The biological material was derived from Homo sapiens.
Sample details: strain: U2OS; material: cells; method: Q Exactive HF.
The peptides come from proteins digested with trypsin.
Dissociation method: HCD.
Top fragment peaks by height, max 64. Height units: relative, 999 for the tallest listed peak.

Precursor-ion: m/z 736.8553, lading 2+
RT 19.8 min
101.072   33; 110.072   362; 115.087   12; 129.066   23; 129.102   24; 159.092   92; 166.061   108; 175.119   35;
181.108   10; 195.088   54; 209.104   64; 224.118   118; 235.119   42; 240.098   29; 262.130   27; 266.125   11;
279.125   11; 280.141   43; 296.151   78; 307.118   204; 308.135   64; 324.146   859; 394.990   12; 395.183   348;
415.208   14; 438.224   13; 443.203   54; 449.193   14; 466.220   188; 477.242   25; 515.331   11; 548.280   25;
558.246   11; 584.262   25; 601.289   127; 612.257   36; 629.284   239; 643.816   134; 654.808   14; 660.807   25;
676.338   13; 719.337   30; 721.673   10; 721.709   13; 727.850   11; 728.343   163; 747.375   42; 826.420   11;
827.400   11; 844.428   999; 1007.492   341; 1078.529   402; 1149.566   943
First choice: WHAAYPAQAQSSR [confident, 99%]
Modified residues: none; Elemental formula: C65H93N21O19; Monoisotopic mass: 1471.6957 Da; Taxon: Homo sapiens; Measured neutral mass: 1471.696 Da; Order not shown by the fragments: Q10-S12
Matched peaks:
844.428	y8
1149.566	y11
324.146	b2
1078.529	y10
110.072	Imm-H
395.183	b3
1007.492	y9
629.284	b5
466.220	b4
728.343	precursor-NH3++
643.816	y12++
601.289	a5
159.092	Imm-W
296.151	a2
209.104	internal HA
443.203	internal HAAY
280.141	internal HAA
747.375	y7
175.119	y1
101.072	Imm-Q
477.242	y4
548.280	y5
676.338	y6
438.224	a4
727.850	precursor-H2O++
826.420	y8-H2O
827.400	y8-NH3
181.108	internal HA-CO